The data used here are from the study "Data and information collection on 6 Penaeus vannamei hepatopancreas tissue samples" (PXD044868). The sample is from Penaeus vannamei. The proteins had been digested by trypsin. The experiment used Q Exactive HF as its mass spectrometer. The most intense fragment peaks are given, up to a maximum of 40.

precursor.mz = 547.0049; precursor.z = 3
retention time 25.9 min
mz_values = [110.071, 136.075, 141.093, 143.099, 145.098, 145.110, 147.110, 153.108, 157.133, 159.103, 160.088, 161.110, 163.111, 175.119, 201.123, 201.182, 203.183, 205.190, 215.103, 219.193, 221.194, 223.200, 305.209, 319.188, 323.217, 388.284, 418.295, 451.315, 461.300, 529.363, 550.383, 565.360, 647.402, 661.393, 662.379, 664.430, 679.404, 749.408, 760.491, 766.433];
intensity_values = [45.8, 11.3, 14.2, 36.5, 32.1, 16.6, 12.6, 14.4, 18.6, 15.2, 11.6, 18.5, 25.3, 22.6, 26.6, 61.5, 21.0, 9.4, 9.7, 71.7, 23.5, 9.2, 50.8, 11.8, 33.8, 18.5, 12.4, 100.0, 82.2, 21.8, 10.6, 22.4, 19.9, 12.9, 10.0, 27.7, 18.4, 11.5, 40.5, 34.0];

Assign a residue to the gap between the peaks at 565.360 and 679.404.
The spacing of 114.044 matches asparagine (N), whose residue mass is 114.043.

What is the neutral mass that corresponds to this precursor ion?
In daltons, 1637.993, from (m/z − 1.00728) × 3.

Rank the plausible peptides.
IK[iTRAQ8plex]VDISNNK[iTRAQ8plex]
Confidence: 99%

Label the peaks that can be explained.
cleaved tag	305.209
y1	451.315
b2-NH3	529.363
y2	565.360
int. K[iTRAQ8plex]VD	647.402
y3-H2O	661.393
y3-NH3	662.379
y3	679.404
y4-NH3	749.408
b4	760.491
y4	766.433

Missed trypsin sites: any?
The chain stayed uncut after K2, which makes 1.